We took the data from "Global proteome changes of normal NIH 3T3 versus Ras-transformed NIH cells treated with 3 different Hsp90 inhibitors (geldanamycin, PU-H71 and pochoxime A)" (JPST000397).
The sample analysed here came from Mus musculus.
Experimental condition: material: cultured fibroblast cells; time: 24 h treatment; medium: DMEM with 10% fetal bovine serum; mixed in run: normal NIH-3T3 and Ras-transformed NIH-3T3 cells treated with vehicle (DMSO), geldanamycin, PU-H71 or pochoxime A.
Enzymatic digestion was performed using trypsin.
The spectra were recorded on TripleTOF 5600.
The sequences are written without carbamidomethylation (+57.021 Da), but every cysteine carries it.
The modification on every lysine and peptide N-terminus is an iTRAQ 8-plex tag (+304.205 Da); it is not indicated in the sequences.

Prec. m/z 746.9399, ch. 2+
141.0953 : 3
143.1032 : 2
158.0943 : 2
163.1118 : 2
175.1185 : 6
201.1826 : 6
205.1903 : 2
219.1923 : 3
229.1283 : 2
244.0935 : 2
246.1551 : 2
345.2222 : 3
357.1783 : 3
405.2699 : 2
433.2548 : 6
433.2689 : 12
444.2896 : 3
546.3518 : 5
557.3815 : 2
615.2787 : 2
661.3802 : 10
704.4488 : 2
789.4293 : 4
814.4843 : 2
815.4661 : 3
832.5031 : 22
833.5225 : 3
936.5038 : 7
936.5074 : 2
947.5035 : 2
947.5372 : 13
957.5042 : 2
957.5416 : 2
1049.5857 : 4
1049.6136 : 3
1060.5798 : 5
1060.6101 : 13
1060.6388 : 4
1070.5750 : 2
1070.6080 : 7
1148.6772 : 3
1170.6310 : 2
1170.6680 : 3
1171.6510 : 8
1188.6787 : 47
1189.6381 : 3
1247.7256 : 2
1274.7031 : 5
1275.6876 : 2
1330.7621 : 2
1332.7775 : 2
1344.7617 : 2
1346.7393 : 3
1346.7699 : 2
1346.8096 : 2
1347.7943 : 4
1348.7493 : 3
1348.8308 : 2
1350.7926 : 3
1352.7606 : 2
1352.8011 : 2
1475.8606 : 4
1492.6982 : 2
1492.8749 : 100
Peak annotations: 175.1185: y(1) | 246.1551: y(2) | 345.2222: y(3) | 444.2896: y(4) | 557.3815: y(5) | 704.4488: y(6) | 832.5031: y(7) | 947.5372: y(8) | 1060.6101: y(9) | 433.2689: b(1) | 546.3518: b(2) | 661.3802: b(3) | 789.4293: b(4) | 936.5074: b(5) | 1049.5857: b(6) | 1148.6772: b(7) | 1247.7256: b(8) | 158.0943: y(1)-17 | 229.1283: y(2)-17 | 815.4661: y(7)-17 | 405.2699: a(1) | 1492.8749: prec | 357.1783: IDQ internal
Sequence: QIDQFLVVAR
How sure: 99%
Modifications: only the fixed ones; Share of listed intensity explained: 57%; Bonds covered: 9 of 9; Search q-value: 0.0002; Measured neutral mass: 1491.865 Da